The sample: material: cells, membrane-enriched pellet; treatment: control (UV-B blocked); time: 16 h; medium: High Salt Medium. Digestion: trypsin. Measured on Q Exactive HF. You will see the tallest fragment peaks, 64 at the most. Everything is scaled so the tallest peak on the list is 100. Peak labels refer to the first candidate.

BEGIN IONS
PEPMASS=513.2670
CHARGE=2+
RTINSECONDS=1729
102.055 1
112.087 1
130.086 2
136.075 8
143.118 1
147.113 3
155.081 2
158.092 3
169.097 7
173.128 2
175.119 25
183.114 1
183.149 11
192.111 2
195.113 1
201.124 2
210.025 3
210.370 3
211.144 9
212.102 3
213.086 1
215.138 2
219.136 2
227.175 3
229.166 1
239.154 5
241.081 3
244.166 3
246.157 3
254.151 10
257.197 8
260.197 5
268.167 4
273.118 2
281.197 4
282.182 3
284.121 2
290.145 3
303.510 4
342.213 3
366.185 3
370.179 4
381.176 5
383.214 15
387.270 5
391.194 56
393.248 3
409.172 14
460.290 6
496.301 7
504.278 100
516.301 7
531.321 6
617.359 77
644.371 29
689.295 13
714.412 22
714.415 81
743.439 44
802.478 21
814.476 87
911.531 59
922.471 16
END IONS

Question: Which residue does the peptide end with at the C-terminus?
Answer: Arginine [R].

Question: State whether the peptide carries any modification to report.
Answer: Modified: yes (cyclisation to pyroglutamate on the N-terminus).

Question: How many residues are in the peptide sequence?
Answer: Residues: 9.

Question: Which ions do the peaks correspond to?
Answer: [(175.119, "y1"), (290.145, "y2"), (391.194, "y3"), (504.278, "y4"), (617.359, "y5"), (714.415, "y6"), (241.081, "b2"), (409.172, "b4"), (158.092, "y1-17"), (273.118, "y2-17"), (213.086, "a2"), (284.121, "a3"), (381.176, "a4"), (169.097, "internal-AP"), (215.138, "internal-IT"), (227.175, "internal-LI"), (102.055, "imm(E)"), (112.087, "imm(R-17)")]

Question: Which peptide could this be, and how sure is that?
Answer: [Gln->pyro-Glu]-QEAPLITDR (near certain)
Another precursor seems to contribute: IPAVQEIVR [z=2] - b2 211.144, b3 282.182, y3 387.270, y5 644.371, y6 743.439, y7 814.476, y8 911.531